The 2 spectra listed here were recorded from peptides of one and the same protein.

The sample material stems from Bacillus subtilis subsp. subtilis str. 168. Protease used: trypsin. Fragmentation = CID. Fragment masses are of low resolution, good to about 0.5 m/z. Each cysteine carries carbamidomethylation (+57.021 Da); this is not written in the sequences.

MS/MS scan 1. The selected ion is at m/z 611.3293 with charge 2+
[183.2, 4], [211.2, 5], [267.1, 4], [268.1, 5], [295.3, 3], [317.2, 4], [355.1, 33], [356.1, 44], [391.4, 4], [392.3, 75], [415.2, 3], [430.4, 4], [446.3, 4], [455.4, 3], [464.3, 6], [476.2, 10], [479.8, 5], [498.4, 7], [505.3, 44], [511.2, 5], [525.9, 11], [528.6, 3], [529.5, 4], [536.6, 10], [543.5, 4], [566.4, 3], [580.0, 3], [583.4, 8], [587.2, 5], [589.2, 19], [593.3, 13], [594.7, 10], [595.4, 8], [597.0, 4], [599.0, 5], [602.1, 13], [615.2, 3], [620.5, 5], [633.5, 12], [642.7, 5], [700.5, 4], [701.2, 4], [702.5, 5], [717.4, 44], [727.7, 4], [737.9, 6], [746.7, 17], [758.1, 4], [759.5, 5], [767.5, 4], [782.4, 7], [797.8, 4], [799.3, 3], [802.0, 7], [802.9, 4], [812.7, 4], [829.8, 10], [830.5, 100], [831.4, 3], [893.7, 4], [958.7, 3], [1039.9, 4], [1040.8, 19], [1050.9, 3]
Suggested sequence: AAADFLQIPLY
Estimated confidence: high
Labelled peaks: y2+ at 295.3; y3+ at 392.3; b5+ at 476.2; y4+ at 505.3; b6+ at 589.2; y5+ at 633.5; b7+ at 717.4; y6+ at 746.7; b8+ at 830.5; b8+ isotope at 831.4; y7+ at 893.7; b10+ at 1040.8

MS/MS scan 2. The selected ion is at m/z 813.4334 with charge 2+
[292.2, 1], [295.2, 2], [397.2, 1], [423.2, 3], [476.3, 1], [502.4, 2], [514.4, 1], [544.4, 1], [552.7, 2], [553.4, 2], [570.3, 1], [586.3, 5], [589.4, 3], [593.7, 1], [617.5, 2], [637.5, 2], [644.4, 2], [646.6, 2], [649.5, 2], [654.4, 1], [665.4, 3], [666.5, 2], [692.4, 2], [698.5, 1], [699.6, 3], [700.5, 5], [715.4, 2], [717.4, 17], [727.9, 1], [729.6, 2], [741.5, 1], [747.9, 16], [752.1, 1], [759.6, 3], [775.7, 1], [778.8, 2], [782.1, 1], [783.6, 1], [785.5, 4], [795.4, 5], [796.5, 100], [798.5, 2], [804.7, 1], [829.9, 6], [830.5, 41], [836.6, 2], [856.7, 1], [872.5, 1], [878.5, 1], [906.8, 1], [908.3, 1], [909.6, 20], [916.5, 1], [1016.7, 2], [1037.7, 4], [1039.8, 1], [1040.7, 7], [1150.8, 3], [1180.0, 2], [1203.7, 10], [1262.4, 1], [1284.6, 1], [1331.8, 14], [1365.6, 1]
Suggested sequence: AAADFLQIPLYQYL
Estimated confidence: high
Labelled peaks: y3+ at 423.2; y4+ at 586.3; b6+ at 589.4; y5+ at 699.6; b7-NH3+ at 700.5; b7+ at 717.4; y6+ at 796.5; b8+ at 830.5; y7+ at 909.6; y8+ at 1037.7; b10+ at 1040.7; y9+ at 1150.8; b11+ at 1203.7; b12+ at 1331.8

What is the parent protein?
Enolase (eno, P37869).

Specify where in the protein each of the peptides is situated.
AAADFLQIPLY (121-131), AAADFLQIPLYQYL (121-134).

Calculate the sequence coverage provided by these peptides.
Together they cover 14 out of 430 residues (3%).